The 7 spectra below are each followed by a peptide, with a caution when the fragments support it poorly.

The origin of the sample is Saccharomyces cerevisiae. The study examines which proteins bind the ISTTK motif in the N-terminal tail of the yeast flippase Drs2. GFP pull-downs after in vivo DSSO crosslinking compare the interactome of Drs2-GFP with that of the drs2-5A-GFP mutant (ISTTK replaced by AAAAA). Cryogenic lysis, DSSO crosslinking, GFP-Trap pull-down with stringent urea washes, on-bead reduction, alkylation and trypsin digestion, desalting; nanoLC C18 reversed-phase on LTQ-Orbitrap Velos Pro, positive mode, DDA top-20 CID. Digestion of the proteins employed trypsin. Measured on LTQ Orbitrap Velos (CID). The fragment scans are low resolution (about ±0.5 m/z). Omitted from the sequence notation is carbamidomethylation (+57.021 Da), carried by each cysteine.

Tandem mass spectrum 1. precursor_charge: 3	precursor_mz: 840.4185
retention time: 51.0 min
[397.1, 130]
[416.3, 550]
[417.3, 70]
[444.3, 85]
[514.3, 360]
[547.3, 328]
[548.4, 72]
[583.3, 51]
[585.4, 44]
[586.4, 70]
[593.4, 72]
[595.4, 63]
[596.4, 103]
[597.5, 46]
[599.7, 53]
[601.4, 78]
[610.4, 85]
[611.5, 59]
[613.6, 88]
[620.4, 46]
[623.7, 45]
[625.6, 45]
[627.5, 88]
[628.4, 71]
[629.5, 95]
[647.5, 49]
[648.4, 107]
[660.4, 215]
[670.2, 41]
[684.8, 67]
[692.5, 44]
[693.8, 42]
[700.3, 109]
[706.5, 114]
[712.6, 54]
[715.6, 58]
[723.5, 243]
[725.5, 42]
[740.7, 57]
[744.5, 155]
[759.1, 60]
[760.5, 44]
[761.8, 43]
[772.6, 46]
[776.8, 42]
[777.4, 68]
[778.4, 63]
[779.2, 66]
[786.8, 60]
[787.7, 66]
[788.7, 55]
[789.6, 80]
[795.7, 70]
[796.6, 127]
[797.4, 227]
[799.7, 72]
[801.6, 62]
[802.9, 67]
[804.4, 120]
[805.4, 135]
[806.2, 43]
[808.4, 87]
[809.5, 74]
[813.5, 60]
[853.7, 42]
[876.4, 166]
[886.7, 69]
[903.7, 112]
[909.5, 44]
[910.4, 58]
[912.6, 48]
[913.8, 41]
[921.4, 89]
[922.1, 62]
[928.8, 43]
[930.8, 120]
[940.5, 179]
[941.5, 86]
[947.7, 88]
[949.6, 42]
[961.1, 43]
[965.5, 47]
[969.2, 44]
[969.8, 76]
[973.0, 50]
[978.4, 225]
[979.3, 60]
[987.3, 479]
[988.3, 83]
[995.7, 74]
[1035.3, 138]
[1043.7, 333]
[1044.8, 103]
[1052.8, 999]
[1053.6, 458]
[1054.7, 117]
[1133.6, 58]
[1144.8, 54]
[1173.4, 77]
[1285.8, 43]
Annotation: y4 (416.3) | y4 iso1 (417.3) | y5 (547.3) | y5 iso1 (548.4) | y6 (660.4) | y7 (789.6) | b8-H2O (797.4) | y8 (876.4) | b20(2+) (930.8) | y9 (947.7) | b21(2+) (987.3) | b22-H2O(2+) (1043.7) | b22(2+) (1052.8) | y11 (1133.6) | b14 (1285.8)
Plausible peptides:
- NLSSN[Deamidated]GKLAGTGALTGEASELMPGSR (confidence 50%)
- N[Deamidated]LSSNGKLAGTGALTGEASELMPGSR (confidence 35%)
Protein: Mitochondrial FAD-linked sulfhydryl oxidase ERV1 (ERV1, P27882); Protein positions: 52-77; Neutral mass: 2518.234 Da

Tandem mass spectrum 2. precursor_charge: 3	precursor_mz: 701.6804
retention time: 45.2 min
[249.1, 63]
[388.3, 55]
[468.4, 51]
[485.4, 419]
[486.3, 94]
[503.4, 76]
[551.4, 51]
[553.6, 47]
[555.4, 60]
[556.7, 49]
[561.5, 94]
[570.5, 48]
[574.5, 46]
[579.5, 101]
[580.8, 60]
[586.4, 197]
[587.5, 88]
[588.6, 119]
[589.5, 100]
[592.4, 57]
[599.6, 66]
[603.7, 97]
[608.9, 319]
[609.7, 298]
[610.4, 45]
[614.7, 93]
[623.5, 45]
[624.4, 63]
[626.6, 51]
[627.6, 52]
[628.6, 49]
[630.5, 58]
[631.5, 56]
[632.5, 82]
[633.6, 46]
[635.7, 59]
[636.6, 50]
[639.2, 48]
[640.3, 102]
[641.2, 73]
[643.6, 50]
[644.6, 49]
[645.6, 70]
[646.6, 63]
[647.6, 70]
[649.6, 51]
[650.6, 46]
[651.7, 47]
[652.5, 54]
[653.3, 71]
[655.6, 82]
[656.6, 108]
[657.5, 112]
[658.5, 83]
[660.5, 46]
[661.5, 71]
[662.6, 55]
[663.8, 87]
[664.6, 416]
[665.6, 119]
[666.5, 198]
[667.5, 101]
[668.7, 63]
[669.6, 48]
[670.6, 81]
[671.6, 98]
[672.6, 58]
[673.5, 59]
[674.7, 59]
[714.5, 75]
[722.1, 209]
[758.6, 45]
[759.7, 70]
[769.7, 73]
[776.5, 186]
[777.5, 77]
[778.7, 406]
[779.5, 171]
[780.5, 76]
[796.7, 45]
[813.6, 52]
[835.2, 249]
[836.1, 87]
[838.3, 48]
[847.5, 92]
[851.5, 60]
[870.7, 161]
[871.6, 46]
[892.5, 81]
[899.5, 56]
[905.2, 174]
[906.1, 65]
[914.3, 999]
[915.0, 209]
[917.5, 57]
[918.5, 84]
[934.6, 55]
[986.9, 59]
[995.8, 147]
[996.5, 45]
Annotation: a2 (249.1) | y3 (388.3) | y4-H2O or b9(2+) (485.4) | b6 (661.5) | y11(2+) (664.6) | y12(2+) (722.1) | b7 (776.5) | b7 iso1 (777.5) | y13(2+) (778.7) | y14(2+) (835.2) | y15(2+) (870.7) | y16(2+) (914.3) | y17(2+) (995.8)
Plausible peptides:
- IYSALIDGHCEILDN[Deamidated]GRR (confidence 95%)
Mods: deamidation on N15; Monoisotopic mass: 2102.0215 Da; Protein: 1,3-beta-glucan synthase component FKS1 (FKS1, P38631); Protein positions: 1047-1064; Neutral mass: 2102.019 Da

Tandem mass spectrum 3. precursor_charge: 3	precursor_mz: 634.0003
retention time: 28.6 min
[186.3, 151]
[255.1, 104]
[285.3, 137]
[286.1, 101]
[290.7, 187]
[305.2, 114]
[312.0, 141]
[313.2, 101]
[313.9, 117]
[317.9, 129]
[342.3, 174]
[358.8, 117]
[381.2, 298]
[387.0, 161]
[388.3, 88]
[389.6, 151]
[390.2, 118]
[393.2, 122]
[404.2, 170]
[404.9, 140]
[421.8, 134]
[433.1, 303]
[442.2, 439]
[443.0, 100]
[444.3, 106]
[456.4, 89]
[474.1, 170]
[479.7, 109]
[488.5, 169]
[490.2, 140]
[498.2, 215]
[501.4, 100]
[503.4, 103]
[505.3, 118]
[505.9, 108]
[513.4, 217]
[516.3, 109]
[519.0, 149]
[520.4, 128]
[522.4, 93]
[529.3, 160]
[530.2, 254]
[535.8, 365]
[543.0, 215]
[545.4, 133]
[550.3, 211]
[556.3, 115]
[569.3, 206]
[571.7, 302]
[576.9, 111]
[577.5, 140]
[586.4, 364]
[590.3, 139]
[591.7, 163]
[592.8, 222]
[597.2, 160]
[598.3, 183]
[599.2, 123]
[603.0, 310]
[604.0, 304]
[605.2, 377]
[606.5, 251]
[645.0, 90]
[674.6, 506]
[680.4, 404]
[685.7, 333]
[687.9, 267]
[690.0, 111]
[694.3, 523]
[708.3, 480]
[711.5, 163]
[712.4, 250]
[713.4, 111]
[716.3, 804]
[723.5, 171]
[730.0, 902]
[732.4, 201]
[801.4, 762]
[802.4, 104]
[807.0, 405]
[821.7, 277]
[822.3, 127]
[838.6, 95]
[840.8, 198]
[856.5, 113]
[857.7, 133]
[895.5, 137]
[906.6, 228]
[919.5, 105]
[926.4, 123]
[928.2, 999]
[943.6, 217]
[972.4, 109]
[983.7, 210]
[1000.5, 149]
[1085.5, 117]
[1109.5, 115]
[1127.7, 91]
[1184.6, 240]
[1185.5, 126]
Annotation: b7(2+) (358.8) | y4 (442.2) | y4 iso1 (443.0) | y5 (513.4) | y13(2+) (592.8) | b15(2+) (694.3) | b7 (716.3) | b16(2+) (730.0) | y17(2+) (801.4) | y9 (856.5) | y10 (943.6) | y11 (1000.5) | y13 (1184.6) | y13 iso1 (1185.5)
Plausible peptides:
- GGR[Dimethyl]GGFRPSGSGANTAPLGR (confidence 35%)
Neutral mass: 1898.979 Da

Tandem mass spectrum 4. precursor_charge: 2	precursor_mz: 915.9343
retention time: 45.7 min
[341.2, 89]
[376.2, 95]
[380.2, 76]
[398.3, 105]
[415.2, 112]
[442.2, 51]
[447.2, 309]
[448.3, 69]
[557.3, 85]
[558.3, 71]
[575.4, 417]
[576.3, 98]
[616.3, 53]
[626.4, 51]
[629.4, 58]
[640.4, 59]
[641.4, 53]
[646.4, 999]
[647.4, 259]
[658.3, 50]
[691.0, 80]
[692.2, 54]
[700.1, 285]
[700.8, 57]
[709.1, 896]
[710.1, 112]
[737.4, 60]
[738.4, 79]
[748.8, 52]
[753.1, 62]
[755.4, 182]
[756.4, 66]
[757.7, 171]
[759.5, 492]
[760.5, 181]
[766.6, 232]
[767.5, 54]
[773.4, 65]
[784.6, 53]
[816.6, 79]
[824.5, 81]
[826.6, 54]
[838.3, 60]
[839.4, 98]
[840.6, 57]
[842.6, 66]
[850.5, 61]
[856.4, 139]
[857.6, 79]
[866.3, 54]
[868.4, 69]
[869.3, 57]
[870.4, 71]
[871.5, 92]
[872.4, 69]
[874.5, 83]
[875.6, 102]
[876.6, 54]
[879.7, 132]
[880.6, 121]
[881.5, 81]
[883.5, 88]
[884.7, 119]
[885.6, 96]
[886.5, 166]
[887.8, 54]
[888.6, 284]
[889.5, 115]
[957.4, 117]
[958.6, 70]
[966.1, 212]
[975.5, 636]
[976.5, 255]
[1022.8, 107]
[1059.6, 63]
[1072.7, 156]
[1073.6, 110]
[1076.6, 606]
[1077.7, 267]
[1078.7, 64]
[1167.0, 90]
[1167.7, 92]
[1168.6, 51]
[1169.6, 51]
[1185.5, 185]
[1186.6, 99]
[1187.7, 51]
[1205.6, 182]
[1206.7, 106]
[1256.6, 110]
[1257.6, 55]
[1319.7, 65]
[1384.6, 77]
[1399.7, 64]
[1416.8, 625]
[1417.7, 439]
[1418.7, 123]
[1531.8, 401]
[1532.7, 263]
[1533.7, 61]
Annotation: y3 (376.2) | b3-NH3 (398.3) | b3 (415.2) | y4 (447.2) | y4 iso1 (448.3) | y5-H2O (557.3) | y5 (575.4) | y5 iso1 (576.3) | b5 (626.4) | y6-NH3 (629.4) | y6 (646.4) | y6 iso1 (647.4) | y13(2+) (709.1) | b6-H2O (737.4) | b6-NH3 (738.4) | b6 (755.4) | b6 iso1 (756.4) | y7 (759.5) | y7 iso1 (760.5) | y14(2+) (766.6) | b7-NH3 (839.4) | b7-NH3 iso1 (840.6) | b7 (856.4) | b7 iso1 (857.6) | y8-H2O (870.4) | y8-NH3 (871.5) | y8 (888.6) | y8 iso1 (889.5) | y9 (975.5) | y9 iso1 (976.5) | y10-NH3 (1059.6) | y10 (1076.6) | y10 iso1 (1077.7) | b10 (1185.5) | b10 iso1 (1186.6) | y11 (1205.6) | y11 iso1 (1206.7) | b11 (1256.6) | b11 iso1 (1257.6) | y12 (1319.7) | b12 (1384.6) | y13-NH3 (1399.7) | y13 (1416.8) | y13 iso1 (1417.7) | y14 (1531.8) | y14 iso1 (1532.7)
Plausible peptides:
- WLDPNETSEIAQANSR (confidence 99%)
Mods: none; Monoisotopic mass: 1829.8544 Da; Protein: Large ribosomal subunit protein eL19A (RPL19A, P0CX82); Protein positions: 23-38; Neutral mass: 1829.854 Da

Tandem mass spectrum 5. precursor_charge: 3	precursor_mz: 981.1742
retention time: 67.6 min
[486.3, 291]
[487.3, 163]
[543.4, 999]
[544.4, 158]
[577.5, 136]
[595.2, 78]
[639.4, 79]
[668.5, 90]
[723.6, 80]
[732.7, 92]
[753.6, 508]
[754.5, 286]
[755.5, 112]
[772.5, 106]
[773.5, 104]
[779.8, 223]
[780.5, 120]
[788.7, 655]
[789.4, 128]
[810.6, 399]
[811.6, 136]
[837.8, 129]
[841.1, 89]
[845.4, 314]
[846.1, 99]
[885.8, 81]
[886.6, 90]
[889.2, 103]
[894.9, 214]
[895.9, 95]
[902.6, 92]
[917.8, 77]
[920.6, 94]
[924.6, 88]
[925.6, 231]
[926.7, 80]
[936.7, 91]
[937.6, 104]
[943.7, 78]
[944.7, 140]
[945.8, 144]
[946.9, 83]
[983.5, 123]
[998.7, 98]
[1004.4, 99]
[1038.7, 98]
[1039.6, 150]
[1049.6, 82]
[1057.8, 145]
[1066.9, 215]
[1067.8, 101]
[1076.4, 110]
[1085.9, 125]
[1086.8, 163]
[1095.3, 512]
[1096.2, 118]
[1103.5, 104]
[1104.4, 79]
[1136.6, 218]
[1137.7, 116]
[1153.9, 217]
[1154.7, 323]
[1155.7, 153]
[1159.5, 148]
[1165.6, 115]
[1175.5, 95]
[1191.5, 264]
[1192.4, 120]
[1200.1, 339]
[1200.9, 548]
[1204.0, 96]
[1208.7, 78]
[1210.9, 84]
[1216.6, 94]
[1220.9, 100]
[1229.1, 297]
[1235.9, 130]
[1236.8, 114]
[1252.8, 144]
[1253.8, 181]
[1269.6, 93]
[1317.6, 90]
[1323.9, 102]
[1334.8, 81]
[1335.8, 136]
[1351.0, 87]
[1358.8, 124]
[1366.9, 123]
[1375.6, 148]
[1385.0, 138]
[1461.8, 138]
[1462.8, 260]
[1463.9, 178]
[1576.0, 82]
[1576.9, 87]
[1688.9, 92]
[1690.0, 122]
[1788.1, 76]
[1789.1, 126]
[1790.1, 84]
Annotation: y4 (486.3) | y5 (543.4) | y5 iso1 (544.4) | y6-NH3 (639.4) | y7 (753.6) | b7 (772.5) | b14(2+) (788.7) | y8 (810.6) | y8 iso1 (811.6) | b15(2+) (845.4) | b8 (886.6) | b16(2+) (894.9) | y9 (925.6) | y9 iso1 (926.7) | y10 (1039.6) | b9 (1049.6) | b19(2+) (1066.9) | y20(2+) (1085.9) | b20(2+) (1095.3) | y11-H2O or a10 (1136.6) | y11 (1154.7) | y11 iso1 (1155.7) | b22(2+) (1200.1) | y12 (1253.8) | b12 (1334.8) | y25(2+) (1351.0) | y13 (1366.9) | b13 or y14-NH3 (1462.8) | b14 (1576.0) | b14 iso1 (1576.9) | b15 (1688.9) | b16 (1788.1)
Plausible peptides:
- QLYNGPVNYDGLQLLVDNN[Deamidated]GPLGPTLR (confidence 55%)
- QLYNGPVNYDGLQLLVDN[Deamidated]NGPLGPTLR (confidence 10%)
- QLYN[Deamidated]GPVNYDGLQLLVDNNGPLGPTLR (confidence 5%)
Neutral mass: 2940.501 Da

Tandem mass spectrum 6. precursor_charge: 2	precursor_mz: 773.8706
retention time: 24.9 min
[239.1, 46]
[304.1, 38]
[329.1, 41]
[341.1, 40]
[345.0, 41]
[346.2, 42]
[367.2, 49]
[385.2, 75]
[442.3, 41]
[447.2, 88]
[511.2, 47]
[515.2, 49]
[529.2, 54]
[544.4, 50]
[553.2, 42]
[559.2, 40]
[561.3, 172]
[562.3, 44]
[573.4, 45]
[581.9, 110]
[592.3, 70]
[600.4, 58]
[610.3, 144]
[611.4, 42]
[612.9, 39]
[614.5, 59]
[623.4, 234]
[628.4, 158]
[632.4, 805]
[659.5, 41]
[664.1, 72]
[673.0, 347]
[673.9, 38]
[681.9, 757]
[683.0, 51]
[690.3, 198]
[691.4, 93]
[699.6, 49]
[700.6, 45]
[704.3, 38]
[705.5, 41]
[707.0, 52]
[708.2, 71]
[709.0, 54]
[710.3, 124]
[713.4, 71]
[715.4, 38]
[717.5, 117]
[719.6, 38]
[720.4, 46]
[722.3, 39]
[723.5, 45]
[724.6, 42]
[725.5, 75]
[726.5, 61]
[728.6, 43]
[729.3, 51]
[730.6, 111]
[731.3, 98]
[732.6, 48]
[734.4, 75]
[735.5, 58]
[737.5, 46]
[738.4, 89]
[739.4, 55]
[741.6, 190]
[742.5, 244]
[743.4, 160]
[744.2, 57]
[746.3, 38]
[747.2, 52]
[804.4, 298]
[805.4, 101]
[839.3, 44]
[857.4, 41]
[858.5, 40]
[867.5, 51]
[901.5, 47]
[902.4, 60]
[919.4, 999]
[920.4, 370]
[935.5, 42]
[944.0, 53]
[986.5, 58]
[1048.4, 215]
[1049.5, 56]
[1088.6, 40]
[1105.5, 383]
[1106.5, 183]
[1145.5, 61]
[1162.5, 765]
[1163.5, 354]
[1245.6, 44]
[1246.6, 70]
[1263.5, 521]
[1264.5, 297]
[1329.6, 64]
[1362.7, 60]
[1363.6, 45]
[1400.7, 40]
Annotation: y3-NH3 (329.1) | y3 (346.2) | b4-H2O (367.2) | b4 (385.2) | b5 (442.3) | y4 (447.2) | y10(2+) (553.2) | y5 (561.3) | y5 iso1 (562.3) | y11(2+) (581.9) | b7-H2O (610.3) | b7-H2O iso1 (611.4) | y12-H2O(2+) (623.4) | b7 (628.4) | y12(2+) (632.4) | y13-H2O(2+) (673.0) | y13(2+) (681.9) | y6 (690.3) | y6 iso1 (691.4) | y14(2+) (717.5) | b8 (743.4) | b8 iso1 (744.2) | y7 (804.4) | y7 iso1 (805.4) | b9-H2O (839.3) | b9 (857.4) | y8-H2O (901.5) | y8-NH3 (902.4) | y8 (919.4) | y8 iso1 (920.4) | b10 (986.5) | y9 (1048.4) | y9 iso1 (1049.5) | y10 (1105.5) | y10 iso1 (1106.5) | y11-NH3 (1145.5) | y11 (1162.5) | y11 iso1 (1163.5) | y12 (1263.5) | y12 iso1 (1264.5) | b13 (1329.6) | y13 (1362.7) | y13 iso1 (1363.6) | b14 (1400.7)
Plausible peptides:
- IAVTGGEN[Deamidated]NENTQAK (confidence 85%)
- IAVTGGENN[Deamidated]ENTQAK (confidence 15%)
Mods: deamidation on N8; Monoisotopic mass: 1545.7271 Da; Protein: Increased sodium tolerance protein 2 (IST2, P38250); Protein positions: 802-816; Neutral mass: 1545.727 Da

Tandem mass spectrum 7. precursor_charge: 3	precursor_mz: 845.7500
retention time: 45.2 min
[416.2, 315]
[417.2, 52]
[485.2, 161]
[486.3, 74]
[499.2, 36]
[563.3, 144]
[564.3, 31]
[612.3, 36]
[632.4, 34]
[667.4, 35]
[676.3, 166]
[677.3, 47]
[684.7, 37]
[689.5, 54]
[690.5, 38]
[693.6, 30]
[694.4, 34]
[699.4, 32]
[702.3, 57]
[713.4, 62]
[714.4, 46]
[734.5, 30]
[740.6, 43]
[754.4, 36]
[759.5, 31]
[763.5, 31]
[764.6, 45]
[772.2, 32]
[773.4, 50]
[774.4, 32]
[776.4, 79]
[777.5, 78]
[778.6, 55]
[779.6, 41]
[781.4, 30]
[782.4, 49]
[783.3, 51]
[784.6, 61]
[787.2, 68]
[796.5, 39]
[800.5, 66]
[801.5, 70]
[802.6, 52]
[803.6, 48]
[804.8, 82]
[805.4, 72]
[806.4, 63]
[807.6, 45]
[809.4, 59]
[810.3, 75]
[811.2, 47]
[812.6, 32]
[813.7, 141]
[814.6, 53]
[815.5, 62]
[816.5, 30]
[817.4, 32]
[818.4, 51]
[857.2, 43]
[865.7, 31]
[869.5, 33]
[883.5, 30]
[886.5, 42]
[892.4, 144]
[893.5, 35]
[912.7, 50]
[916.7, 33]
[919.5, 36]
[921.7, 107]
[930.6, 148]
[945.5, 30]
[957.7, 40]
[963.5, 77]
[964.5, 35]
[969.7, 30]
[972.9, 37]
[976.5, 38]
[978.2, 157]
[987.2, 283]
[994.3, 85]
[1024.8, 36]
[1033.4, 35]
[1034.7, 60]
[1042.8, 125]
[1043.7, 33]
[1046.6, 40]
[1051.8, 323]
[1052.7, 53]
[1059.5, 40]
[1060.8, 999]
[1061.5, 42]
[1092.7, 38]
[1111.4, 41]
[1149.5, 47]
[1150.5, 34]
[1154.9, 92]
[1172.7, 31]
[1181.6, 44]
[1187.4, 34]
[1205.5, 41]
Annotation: y4 (416.2) | y4 iso1 (417.2) | b5-H2O (499.2) | y5 (563.3) | y5 iso1 (564.3) | y6 (676.3) | y6 iso1 (677.3) | b7 (702.3) | y7 (805.4) | b18-H2O(2+) (813.7) | b8 (815.5) | b8 iso1 (816.5) | b9 (886.5) | y8 (892.4) | y8 iso1 (893.5) | b20-H2O(2+) (921.7) | b20(2+) (930.6) | y9-H2O (945.5) | y9 (963.5) | y9 iso1 (964.5) | b21-H2O(2+) (978.2) | b21(2+) (987.2) | b22-H2O(2+) (1051.8) | b22(2+) (1060.8) | y11 (1149.5) | y11 iso1 (1150.5) | y24(2+) (1154.9)
Plausible peptides:
- NLSSN[Deamidated]GKLAGTGALTGEASELM[Oxidation]PGSR (confidence 80%)
- N[Deamidated]LSSNGKLAGTGALTGEASELM[Oxidation]PGSR (confidence 5%)
Protein: Mitochondrial FAD-linked sulfhydryl oxidase ERV1 (ERV1, P27882); Protein positions: 52-77; Neutral mass: 2534.228 Da